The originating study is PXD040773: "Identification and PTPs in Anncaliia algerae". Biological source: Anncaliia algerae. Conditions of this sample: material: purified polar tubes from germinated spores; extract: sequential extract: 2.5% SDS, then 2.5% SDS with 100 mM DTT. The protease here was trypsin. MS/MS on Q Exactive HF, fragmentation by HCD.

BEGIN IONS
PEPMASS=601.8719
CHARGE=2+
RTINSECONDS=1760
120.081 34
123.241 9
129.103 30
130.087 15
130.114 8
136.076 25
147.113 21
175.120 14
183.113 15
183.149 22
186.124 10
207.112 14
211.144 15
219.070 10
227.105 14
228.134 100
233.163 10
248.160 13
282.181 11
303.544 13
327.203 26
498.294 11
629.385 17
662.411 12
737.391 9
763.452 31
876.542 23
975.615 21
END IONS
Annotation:
y1 +K 147.113
y2 +T 248.160
y6 662.411
y7 +T 763.452
y8 +L 876.542
y9 +V 975.615
b2 +IN 228.134
b3 +V 327.203
y1-H2O 129.103
y1-NH3 130.087
Potential peptides:
1. INVLTTSLLTK (0.99)
PTMs: none; Calculated monoisotopic mass: 1201.7282 Da; Precursor mass error: +0.9 ppm; Cleavages seen: 6 of 10; Stretches of unproven order: I1-N2, T6-L9